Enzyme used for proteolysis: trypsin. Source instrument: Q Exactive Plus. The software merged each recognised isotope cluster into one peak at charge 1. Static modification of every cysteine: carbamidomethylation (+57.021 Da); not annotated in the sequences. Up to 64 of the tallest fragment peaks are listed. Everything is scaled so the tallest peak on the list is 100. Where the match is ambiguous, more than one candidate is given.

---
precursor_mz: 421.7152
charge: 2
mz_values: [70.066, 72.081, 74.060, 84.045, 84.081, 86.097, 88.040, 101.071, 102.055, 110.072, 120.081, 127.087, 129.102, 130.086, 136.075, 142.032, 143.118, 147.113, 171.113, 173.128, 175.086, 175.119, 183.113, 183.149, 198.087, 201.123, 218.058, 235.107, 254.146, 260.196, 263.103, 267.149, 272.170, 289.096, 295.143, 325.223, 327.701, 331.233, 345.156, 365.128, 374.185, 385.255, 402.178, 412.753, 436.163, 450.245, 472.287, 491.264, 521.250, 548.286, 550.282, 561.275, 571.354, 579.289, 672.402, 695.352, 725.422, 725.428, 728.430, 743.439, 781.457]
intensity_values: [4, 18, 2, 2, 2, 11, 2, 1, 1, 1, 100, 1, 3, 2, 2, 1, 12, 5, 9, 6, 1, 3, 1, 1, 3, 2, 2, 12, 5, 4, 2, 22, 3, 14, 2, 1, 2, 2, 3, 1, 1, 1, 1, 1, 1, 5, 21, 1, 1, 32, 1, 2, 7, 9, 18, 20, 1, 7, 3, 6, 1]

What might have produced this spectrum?
FFGCALK (prob. 0.99)

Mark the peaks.
84.081 imm K-NH3, 86.097 imm L/I, 120.081 imm F, 129.102 y1-H2O, 130.086 y1-NH3, 147.113 y1, 218.058 internal GC, 260.196 y2, 267.149 a2, 289.096 internal GCA, 295.143 b2, 331.233 y3, 345.156 internal CAL, 365.128 internal FGC, 402.178 internal GCAL, 436.163 internal FGCA, 491.264 y4, 548.286 y5, 695.352 y6